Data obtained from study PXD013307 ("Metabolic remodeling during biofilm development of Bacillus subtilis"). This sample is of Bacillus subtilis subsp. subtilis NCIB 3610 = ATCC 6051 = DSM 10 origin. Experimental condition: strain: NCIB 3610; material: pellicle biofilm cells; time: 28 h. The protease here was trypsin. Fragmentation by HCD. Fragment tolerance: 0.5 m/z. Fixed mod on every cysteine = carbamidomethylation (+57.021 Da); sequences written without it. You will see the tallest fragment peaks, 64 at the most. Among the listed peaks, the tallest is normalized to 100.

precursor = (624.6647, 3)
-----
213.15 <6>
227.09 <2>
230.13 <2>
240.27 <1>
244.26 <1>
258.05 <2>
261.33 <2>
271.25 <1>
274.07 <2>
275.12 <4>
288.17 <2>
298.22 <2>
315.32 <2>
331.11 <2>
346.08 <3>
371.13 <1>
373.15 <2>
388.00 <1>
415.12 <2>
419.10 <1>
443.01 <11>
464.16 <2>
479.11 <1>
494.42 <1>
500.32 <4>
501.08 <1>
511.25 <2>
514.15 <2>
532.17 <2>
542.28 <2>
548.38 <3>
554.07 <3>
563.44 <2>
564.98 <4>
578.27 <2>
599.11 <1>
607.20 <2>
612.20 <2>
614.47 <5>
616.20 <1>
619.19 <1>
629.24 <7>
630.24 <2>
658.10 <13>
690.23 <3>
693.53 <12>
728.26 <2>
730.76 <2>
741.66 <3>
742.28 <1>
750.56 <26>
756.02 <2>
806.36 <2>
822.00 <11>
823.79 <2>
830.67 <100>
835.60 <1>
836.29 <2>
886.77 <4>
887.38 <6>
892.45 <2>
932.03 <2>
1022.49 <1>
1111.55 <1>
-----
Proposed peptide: VICNASVEDRVPPFLR
Confidence: very strong
Error: -0.0 ppm | Bonds covered: 12 of 15 | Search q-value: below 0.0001 | Protein: Ribonuclease PH (rph, P28619) | Residues: 37-52 | Taxon: Bacillus subtilis | Precursor neutral mass: 1870.972 Da | Order taken from the database: P13-R16
Peak identities: 213.15 -> b2 | 373.15 -> b3 | 443.01 -> y7^2+ | 500.32 -> y8^2+ | 532.17 -> y4 | 554.07 -> y14^3+ | 564.98 -> y9^2+ | 614.47 -> y10^2+ | 629.24 -> y5 | 630.24 -> y5 isotope | 658.10 -> y11^2+ | 693.53 -> y12^2+ | 728.26 -> y6 | 750.56 -> y13^2+ | 830.67 -> y14^2+ | 886.77 -> y15^2+